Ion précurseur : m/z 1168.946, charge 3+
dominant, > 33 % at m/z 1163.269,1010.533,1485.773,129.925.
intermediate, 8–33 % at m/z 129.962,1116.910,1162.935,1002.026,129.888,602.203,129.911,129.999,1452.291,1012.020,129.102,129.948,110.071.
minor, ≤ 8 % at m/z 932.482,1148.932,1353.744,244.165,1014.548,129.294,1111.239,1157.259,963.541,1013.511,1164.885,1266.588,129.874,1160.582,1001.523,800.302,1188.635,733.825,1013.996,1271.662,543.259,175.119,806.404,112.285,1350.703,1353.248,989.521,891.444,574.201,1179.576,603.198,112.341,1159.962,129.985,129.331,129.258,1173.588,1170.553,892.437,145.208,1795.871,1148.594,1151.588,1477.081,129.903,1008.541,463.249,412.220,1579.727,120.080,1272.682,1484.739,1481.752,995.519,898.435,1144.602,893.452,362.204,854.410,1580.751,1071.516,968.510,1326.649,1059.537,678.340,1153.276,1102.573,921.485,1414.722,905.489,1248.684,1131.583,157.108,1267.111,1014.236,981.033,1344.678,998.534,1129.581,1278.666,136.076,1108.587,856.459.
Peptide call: RVGGATYQVPLEVDPARSESLAMRWIVNYAR
Chance of being right: 0.60
Next best: none
Observed mass: 3503.816 Da
Ions assigned: 120.080 -> b2-NH3++; 136.076 -> immonium Y; 157.108 -> y1-H2O; 175.119 -> y1; 905.489 -> b17++; 921.485 -> y7; 932.482 -> b9; 1001.523 -> y17-H2O++; 1002.026 -> y17-NH3++; 1010.533 -> y17++; 1013.511 -> b19++; 1059.537 -> y18-NH3++; 1108.587 -> y19-H2O++; 1116.910 -> y30+++; 1162.935 -> p-H2O+++; 1163.269 -> p-NH3+++; 1173.588 -> y20-NH3++; 1271.662 -> b12; 1278.666 -> y22-NH3++; 1485.773 -> b14

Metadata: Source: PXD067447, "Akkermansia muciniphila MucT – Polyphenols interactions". organism=Akkermansia muciniphila ATCC BAA-835. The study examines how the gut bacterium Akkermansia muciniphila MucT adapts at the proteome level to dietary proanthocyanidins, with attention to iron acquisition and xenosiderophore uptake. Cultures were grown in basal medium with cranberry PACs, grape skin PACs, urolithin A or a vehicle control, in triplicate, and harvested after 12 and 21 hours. Protease used: trypsin. MS/MS on Orbitrap Exploris 480, fragmentation by HCD.